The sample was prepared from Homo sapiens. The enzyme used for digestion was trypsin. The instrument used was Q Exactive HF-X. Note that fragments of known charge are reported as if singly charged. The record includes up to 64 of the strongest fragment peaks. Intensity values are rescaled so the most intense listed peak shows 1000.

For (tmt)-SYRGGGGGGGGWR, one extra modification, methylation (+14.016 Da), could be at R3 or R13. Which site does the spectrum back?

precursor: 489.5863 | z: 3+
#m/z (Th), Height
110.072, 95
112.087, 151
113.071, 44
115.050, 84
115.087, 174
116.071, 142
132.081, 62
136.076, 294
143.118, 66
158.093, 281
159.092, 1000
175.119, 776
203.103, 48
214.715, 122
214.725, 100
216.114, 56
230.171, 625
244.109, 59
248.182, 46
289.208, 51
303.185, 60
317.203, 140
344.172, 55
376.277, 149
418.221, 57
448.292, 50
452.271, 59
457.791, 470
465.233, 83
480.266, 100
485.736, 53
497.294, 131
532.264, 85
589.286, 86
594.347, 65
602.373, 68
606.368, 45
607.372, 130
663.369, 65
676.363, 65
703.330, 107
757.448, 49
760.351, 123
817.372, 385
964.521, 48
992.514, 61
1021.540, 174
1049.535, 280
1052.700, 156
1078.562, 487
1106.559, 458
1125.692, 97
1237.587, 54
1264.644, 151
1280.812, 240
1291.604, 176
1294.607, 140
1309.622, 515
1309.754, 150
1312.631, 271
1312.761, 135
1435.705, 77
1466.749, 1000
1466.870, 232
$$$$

Modified at R3: (tmt)-SYR(me)GGGGGGGGWR. Take y1 at 175.119, y10 at 817.372 and b11 at 1106.559: this evidence fits R3 and not R13.

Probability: 0.90
What each peak is: y1 175.119; y3 418.221; y5 532.264; y6 589.286; y8 703.330; y9 760.351; y10 817.372; b1 317.203; b2 480.266; b9 992.514; b10 1049.535; b11 1106.559; y1-NH3 158.093; y2-NH3 344.172; y11-NH3++ 485.736; a1 289.208; a2 452.271; a9 964.521; a10 1021.540; a11 1078.562; p 1466.749; immonium R-NH3 112.087; immonium Y 136.076; immonium W 159.092; whole tag 230.171